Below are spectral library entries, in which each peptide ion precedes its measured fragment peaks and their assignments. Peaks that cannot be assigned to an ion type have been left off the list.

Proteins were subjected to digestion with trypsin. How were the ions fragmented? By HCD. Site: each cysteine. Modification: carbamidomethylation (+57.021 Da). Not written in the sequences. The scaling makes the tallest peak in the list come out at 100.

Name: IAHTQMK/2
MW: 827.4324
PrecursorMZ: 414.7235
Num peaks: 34
74.061 4 immonium T
84.045 7 immonium Q-NH3
84.081 33 immonium K-NH3
86.097 100 immonium L/I
101.071 3 immonium Q
104.053 10 immonium M
110.072 46 immonium H
129.102 27 y1-H2O
130.086 20 y1-NH3
147.113 21 y1
157.134 24 a2
181.109 3 internal AH-CO
185.129 9 b2
209.103 14 internal AH
230.114 8 internal TQ
239.114 8 internal HT
278.153 11 y2
292.138 3 internal AHT-H2O
310.150 3 internal AHT
313.658 15 y5-H2O++
322.188 8 b3
322.663 45 y5++
349.178 9 y6-H2O++
358.182 15 y6++
367.172 4 internal HTQ
389.189 4 y3-NH3
406.212 6 y3
438.208 3 internal AHTQ
498.212 4 internal HTQM
507.260 20 y4
551.296 4 b5
626.308 5 y5-H2O
644.320 12 y5
715.356 11 y6
Match probability: 0.99

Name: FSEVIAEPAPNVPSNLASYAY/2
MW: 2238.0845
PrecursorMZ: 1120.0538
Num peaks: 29
182.081 14 y1
207.113 25 a2
235.108 29 b2
253.118 26 y2
281.124 18 internal PSN-H2O
299.135 36 internal PSN
304.130 17 internal ASY-H2O
311.173 47 internal PNV
316.152 34 internal SEV
322.142 21 internal ASY
346.139 43 b3-H2O
364.150 43 b3
380.192 33 internal PAPN
412.220 54 internal PSNL
429.237 13 internal SEVI
435.227 26 a4
445.206 14 b4-H2O
463.217 72 b4
479.263 100 internal PAPNV
483.256 68 internal PSNLA
576.303 30 b5
609.302 15 internal PNVPSN
629.323 25 b6-H2O
647.341 28 b6
758.365 18 b7-H2O
776.382 61 b7
985.457 54 y9
1254.645 26 b12
1463.722 39 y14
Match probability: 0.99